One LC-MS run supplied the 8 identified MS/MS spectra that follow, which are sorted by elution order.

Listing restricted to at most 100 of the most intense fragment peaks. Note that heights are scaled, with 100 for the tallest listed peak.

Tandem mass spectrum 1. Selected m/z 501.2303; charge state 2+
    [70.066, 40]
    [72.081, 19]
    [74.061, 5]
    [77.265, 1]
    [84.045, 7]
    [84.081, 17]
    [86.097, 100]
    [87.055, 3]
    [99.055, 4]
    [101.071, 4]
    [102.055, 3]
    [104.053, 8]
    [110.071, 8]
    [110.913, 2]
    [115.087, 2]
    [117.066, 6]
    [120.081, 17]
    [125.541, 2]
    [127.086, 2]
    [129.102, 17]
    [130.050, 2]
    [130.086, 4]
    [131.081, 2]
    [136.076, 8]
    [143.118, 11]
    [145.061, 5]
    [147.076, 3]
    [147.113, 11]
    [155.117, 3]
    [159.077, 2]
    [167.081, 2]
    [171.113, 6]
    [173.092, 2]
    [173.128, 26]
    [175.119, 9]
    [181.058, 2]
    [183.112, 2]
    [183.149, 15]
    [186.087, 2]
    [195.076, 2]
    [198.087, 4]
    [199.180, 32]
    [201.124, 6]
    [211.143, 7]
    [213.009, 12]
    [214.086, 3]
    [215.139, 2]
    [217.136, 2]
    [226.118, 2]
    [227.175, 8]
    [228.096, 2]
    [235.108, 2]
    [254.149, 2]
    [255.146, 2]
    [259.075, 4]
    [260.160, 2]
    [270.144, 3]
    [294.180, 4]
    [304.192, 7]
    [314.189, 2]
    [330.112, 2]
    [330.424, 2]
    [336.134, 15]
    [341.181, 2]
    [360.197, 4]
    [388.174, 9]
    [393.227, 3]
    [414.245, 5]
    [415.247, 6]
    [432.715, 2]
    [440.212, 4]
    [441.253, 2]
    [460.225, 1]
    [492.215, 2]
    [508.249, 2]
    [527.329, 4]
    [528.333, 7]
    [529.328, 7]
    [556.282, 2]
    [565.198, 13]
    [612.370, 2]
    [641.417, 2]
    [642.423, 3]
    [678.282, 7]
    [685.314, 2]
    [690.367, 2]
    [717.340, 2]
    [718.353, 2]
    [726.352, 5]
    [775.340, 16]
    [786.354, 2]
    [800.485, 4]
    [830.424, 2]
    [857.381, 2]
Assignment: GSATEDFFK (prob. 90%)
Ion assignments:
74.061: T immonium
84.045: E-H2O immonium
84.081: K-NH3 immonium
102.055: E immonium
117.066: a2
120.081: F immonium
129.102: y1-H2O
130.086: y1-NH3
145.061: b2
147.113: y1
198.087: b3-H2O
294.180: y2
441.253: y3
556.282: y4
685.314: y5
786.354: y6

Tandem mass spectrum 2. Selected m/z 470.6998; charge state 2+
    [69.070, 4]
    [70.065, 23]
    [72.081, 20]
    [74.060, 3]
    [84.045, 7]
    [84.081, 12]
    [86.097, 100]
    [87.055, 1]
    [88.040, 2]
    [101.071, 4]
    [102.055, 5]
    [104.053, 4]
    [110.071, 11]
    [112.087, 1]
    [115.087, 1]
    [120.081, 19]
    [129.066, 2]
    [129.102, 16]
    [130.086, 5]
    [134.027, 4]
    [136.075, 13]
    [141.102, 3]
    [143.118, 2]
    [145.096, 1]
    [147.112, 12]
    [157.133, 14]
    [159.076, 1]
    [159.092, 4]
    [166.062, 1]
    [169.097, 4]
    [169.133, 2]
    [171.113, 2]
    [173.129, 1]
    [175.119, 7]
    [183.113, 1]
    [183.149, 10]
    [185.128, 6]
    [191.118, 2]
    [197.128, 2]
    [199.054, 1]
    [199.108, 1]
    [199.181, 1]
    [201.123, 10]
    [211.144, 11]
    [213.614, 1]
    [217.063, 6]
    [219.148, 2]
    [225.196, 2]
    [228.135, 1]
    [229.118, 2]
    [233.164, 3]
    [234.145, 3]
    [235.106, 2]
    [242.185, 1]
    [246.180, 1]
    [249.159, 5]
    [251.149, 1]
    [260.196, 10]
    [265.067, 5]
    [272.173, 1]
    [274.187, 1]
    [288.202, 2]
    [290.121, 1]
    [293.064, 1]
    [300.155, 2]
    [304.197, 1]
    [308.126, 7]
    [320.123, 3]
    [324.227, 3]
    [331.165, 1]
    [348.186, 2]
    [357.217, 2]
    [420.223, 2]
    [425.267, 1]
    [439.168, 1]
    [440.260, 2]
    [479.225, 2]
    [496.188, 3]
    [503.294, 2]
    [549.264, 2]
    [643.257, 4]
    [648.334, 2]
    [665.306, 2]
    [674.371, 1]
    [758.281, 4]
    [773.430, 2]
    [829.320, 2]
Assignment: C(+58.01)MVEWSK (prob. 90%)
Ion assignments:
72.081: V immonium
84.045: E-H2O immonium
84.081: K-NH3 immonium
102.055: E immonium
104.053: M immonium
129.102: y1-H2O
130.086: y1-NH3
134.027: a1
147.112: y1
159.092: W immonium
234.145: y2
265.067: a2
293.064: b2
420.223: y3
549.264: y4
648.334: y5

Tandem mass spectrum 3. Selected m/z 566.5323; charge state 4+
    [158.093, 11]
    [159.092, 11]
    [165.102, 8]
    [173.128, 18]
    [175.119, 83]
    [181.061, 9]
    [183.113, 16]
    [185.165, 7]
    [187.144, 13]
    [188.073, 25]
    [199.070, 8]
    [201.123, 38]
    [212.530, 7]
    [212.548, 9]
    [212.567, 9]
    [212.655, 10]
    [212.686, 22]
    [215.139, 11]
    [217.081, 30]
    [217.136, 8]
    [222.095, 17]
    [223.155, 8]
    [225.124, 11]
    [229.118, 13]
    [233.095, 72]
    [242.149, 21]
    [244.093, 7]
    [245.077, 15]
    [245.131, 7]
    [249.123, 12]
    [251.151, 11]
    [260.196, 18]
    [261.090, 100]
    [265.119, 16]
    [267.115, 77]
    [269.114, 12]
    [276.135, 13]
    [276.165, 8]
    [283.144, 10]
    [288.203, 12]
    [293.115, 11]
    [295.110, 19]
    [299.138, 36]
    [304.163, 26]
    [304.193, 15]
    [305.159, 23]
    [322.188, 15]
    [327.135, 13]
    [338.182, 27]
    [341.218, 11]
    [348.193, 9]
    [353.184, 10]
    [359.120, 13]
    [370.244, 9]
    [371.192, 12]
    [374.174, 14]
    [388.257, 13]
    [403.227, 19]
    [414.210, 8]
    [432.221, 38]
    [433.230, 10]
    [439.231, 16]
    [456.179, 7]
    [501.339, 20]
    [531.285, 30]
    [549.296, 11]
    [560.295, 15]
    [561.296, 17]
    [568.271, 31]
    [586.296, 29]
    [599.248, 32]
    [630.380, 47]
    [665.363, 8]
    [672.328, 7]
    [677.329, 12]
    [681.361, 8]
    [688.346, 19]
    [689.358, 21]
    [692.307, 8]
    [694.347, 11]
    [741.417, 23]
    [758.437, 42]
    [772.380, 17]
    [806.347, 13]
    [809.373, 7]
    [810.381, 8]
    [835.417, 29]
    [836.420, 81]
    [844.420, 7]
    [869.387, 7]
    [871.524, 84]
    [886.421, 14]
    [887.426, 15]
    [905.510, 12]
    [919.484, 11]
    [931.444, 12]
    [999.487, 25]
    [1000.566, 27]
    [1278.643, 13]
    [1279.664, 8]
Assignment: YYEVSTNKPHLSYLTEYR (prob. 90%)
Ion assignments:
158.093: y1-NH3
175.119: y1
299.138: a2
327.135: b2
338.182: y2
456.179: b3
568.271: y4
681.361: y5
844.420: y6
931.444: y7
1278.643: y10
Likely co-fragmented peptide: MELQEIQLK (2+, m/z 566.31): y2 260.196, b2 261.090, b3 374.174, y3 388.257, y4 501.339, y5 630.380, y6 758.437, y7 871.524, y8 1000.566

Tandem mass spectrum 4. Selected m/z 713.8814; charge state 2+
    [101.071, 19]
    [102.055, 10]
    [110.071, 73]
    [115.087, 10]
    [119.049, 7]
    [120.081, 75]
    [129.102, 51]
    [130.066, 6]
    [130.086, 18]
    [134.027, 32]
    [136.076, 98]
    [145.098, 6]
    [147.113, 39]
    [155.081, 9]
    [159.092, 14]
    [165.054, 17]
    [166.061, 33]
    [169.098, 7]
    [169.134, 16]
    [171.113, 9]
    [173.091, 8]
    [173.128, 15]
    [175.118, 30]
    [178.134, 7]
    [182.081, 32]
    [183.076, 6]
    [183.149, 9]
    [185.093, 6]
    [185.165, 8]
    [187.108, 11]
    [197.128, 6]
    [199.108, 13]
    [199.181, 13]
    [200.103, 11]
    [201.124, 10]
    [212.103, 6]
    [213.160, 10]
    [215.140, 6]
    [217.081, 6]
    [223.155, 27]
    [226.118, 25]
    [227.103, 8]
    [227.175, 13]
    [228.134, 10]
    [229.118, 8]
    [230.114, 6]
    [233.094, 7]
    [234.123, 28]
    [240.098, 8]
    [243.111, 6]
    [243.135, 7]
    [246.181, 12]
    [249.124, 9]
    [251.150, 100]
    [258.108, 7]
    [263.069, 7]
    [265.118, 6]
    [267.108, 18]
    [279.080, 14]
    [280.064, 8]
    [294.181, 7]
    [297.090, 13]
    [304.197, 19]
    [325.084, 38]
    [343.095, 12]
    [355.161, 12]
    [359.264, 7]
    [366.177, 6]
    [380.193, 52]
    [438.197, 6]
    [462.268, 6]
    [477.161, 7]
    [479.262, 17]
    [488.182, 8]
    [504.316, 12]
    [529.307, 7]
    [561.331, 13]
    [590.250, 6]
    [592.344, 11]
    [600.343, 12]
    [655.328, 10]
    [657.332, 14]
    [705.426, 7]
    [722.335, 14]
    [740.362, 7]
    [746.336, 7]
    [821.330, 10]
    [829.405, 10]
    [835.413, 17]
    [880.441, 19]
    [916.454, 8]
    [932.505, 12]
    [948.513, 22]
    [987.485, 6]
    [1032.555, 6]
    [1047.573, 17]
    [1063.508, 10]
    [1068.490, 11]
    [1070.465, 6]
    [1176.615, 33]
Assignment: LHEVLLC(+58.01)SDLVK (prob. 99%)
Ion assignments:
102.055: E immonium
110.071: H immonium
129.102: y1-H2O
130.086: y1-NH3
147.113: y1
223.155: a2
246.181: y2
251.150: b2
359.264: y3
366.177: int. HEV
380.193: b3
477.161: int. LC(+58.01)SD
479.262: b4
561.331: y5
592.344: b5
657.332: y11++
705.426: b6
722.335: y6
835.413: y7
948.513: y8
1047.573: y9
1068.490: b9
1176.615: y10

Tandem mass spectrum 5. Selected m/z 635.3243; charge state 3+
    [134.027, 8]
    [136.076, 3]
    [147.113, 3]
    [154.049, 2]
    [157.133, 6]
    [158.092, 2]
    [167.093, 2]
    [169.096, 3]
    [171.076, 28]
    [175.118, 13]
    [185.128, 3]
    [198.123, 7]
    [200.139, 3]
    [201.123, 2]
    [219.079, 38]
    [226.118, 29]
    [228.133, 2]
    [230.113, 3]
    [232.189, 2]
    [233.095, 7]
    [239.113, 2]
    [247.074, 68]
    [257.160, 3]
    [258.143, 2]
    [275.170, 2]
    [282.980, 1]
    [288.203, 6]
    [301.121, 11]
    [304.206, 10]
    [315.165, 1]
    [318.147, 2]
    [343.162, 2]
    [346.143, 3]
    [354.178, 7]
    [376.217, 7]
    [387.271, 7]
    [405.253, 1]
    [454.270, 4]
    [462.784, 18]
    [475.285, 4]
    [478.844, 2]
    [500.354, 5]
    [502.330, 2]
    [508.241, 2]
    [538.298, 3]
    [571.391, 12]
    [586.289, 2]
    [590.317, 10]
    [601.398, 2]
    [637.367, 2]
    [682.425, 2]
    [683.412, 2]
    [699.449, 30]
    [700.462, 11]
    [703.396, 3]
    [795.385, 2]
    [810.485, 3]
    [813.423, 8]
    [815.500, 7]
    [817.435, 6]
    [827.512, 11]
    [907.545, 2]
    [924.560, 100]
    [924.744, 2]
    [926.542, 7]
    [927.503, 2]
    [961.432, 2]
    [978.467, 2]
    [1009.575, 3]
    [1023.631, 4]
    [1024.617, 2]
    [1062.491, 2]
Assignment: AIYHTLNLC(+58.01)NIDVTQK (prob. 90%)
Ion assignments:
136.076: Y immonium
147.113: y1
157.133: a2
185.128: b2
257.160: y2-H2O
258.143: y2-NH3
275.170: y2
376.217: y3
475.285: y4
586.289: b5
590.317: y5
703.396: y6
813.423: b7
817.435: y7
961.432: y8-NH3
978.467: y8

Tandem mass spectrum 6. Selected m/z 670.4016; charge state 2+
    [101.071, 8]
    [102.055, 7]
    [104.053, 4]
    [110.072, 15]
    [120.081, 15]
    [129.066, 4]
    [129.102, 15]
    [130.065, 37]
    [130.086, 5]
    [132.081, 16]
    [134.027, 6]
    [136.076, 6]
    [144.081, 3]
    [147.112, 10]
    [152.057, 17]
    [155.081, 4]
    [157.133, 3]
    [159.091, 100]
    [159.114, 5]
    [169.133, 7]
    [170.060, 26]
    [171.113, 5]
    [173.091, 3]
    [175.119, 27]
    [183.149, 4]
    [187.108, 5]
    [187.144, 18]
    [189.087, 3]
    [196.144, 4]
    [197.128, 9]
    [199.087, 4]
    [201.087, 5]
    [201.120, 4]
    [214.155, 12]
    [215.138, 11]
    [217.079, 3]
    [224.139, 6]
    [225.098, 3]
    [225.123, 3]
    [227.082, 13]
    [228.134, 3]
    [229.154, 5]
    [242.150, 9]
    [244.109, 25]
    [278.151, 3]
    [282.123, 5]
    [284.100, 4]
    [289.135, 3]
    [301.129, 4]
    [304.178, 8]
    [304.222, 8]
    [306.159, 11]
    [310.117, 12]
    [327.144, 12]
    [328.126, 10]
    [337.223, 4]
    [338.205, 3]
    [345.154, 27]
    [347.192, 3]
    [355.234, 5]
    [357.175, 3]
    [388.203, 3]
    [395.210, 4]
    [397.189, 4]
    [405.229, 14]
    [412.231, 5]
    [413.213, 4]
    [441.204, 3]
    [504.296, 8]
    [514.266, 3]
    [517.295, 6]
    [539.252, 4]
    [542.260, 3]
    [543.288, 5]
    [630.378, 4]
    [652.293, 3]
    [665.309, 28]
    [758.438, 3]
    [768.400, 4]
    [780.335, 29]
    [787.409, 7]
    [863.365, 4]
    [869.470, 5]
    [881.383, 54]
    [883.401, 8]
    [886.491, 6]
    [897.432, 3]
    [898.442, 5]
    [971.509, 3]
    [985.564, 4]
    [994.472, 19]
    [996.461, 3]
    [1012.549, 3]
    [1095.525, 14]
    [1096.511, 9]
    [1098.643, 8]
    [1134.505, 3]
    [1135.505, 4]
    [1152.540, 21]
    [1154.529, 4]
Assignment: QLLVQQLGLAEK (prob. 90%)
Ion assignments:
101.071: a1
102.055: E immonium
129.102: y1-H2O
130.086: y1-NH3
147.112: y1
214.155: a2
224.139: b2-H2O
225.123: b2-NH3
242.150: b2
337.223: b3-H2O
338.205: b3-NH3
347.192: y3
355.234: b3
517.295: y5
630.378: y6
758.438: y7
869.470: y8-NH3
886.491: y8
985.564: y9
1098.643: y10

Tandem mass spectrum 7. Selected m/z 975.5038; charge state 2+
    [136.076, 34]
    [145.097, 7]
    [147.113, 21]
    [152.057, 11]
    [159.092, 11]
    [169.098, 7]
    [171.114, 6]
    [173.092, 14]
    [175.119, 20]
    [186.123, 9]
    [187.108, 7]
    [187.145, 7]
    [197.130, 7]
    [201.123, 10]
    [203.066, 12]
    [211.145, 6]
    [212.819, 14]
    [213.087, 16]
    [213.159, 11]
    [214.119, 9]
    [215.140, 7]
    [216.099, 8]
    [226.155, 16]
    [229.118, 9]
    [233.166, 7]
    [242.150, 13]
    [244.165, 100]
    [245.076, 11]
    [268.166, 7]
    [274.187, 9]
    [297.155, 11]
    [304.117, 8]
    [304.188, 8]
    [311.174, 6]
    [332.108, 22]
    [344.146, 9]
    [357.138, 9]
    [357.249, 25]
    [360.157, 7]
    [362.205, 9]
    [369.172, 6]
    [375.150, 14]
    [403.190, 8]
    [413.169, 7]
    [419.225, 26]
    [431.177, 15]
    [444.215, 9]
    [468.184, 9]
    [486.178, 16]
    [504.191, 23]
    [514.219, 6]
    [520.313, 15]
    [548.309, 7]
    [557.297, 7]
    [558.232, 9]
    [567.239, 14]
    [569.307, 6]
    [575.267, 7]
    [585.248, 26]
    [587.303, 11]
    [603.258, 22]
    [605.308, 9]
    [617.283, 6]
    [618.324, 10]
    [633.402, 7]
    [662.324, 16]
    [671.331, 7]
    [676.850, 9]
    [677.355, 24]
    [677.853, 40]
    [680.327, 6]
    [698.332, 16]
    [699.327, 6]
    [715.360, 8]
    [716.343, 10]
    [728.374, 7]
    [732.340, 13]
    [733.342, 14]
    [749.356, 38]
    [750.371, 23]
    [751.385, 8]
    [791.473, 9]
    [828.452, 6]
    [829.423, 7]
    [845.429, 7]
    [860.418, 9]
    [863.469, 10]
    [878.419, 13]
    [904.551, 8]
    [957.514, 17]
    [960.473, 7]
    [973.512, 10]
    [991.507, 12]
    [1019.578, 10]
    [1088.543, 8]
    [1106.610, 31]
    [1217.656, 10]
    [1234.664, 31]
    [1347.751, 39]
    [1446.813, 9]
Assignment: ATSDEVLQSDLSALYIPK (prob. 99%)
Ion assignments:
136.076: Y immonium
145.097: a2
147.113: y1
173.092: b2
226.155: y2-H2O
244.165: y2
332.108: int. SDE
344.146: int. DEV
357.138: b4-H2O
357.249: y3
375.150: b4
431.177: int. SDEV
486.178: b5-H2O
504.191: b5
520.313: y4
575.267: a6
585.248: b6-H2O
603.258: b6
633.402: y5
698.332: b7-H2O
716.343: b7
791.473: y7
904.551: y8
1019.578: y9
1106.610: y10
1234.664: y11
1347.751: y12
1446.813: y13

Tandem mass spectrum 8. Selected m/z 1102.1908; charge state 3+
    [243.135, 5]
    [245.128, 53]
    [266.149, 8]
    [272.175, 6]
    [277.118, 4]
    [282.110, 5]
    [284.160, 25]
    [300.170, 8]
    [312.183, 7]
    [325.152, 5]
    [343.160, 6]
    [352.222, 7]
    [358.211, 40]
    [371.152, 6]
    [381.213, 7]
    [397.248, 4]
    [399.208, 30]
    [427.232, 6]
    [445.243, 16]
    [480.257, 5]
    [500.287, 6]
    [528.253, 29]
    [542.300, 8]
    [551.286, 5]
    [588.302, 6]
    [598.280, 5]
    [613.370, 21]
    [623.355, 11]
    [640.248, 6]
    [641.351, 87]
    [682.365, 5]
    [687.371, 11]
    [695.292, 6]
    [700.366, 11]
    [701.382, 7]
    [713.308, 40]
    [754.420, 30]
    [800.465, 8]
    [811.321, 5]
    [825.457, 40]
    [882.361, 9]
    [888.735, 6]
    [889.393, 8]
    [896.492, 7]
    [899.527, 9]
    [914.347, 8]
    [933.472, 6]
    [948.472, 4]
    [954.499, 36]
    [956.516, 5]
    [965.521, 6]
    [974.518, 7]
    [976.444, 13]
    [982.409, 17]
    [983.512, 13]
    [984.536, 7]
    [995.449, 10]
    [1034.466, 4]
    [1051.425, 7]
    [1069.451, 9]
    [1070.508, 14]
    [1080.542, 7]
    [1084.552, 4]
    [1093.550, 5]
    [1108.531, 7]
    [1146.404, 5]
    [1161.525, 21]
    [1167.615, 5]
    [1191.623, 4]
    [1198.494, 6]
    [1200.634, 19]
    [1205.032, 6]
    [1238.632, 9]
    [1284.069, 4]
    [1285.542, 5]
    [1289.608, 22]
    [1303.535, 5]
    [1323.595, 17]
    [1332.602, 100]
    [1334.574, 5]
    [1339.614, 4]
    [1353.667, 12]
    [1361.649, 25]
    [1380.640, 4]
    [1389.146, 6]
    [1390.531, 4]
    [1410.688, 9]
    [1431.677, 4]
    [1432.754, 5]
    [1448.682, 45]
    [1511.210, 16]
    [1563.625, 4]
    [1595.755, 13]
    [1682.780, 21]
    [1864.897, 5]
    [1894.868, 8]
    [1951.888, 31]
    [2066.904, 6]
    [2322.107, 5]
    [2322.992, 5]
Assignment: SPVPFLPGTSPSADGPDSFSC(+58.01)VFEAILESHR (prob. 99%)
Ion assignments:
243.135: int. LE
245.128: int. PF
266.149: b3-H2O
277.118: int. FE
284.160: b3
312.183: y2
343.160: int. PGTS
358.211: int. PFL
381.213: b4
399.208: y3
528.253: y4
551.286: y9++
623.355: b6-H2O
754.420: y6
825.457: y7
896.492: b9
954.499: y8
965.521: b10-H2O
976.444: y17++
983.512: b10
1084.552: y9-NH3
1161.525: y21++
1167.615: b12
1200.634: y10
1205.032: y22++
1238.632: b13
1284.069: y24++
1323.595: y25-H2O++
1332.602: y25++
1353.667: b14
1361.649: y11
1380.640: y26-NH3++
1389.146: y26++
1410.688: b15
1431.677: y12-NH3
1448.682: y12
1511.210: y28++
1595.755: y13
1682.780: y14
1894.868: y16
1951.888: y17
2066.904: y18

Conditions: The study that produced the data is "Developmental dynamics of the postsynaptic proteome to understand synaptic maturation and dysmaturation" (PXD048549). The study covers Callithrix jacchus and Mus musculus. Recorded for this sample: health: normal; time: adult; extract: postsynaptic density fraction. The protease used was trypsin. Spectra were acquired by HCD fragmentation; the instrument was Q Exactive HF-X.